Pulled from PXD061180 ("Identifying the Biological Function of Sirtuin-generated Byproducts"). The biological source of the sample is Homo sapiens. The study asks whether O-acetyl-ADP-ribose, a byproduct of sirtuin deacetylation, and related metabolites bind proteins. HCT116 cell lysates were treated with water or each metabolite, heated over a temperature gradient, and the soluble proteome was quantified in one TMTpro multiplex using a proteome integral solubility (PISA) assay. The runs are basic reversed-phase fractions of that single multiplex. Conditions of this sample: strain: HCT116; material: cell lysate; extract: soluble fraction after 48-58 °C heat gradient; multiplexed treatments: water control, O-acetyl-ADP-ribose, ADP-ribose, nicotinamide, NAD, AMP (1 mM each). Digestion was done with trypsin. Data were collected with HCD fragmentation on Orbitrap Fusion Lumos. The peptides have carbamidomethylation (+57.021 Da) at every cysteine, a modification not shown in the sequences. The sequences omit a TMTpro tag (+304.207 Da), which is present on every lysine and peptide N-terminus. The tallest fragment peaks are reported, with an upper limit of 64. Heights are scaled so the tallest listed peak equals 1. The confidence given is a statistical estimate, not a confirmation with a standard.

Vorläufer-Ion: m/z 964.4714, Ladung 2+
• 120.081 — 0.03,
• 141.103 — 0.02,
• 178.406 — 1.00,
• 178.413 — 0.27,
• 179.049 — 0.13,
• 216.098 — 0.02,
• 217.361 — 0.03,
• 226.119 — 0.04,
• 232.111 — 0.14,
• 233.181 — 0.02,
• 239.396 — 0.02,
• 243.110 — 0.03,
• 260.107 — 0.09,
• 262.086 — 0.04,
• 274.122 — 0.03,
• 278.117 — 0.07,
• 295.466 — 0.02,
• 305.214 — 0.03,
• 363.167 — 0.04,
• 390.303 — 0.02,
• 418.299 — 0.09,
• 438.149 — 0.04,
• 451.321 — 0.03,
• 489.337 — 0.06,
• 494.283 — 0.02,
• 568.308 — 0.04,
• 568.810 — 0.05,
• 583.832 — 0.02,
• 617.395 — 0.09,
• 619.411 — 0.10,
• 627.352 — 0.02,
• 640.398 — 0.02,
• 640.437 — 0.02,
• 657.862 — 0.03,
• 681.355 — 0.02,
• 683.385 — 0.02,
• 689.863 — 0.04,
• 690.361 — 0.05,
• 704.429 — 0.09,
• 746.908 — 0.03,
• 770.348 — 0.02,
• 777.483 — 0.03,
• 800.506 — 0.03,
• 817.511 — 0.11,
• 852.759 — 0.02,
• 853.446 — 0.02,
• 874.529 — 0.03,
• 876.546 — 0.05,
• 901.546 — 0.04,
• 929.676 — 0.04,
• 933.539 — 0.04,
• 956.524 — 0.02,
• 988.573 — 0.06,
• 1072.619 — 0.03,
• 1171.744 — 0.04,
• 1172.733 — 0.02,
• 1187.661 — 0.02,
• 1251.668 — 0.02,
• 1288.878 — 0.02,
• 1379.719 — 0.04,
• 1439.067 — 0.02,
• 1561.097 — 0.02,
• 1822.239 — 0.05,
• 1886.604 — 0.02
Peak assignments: {"y1": 179.049, "y2": 278.117, "y3": 438.149, "b1": 418.299, "b2": 489.337, "b3": 617.395, "b4": 704.429, "b5": 817.511, "b6": 874.529, "b7": 988.573, "y2-H2O": 260.107, "a1": 390.303, "whole tag": 305.214}
Putative peptide: LAQSLGNM[+15.9949]NQICVC
Certainty: near certain
Other possibilities: none
Elemental formula: C72[13C]7H135N21[15N]2O26S3
Monoisotopic mass: 1926.9286 Da
Mass error: -0.2 ppm
Intensity explained: 24%
Backbone bonds with an ion: 10 of 13
Measured neutral mass: 1926.928 Da
Order not fixed by the main ion series: M8-I11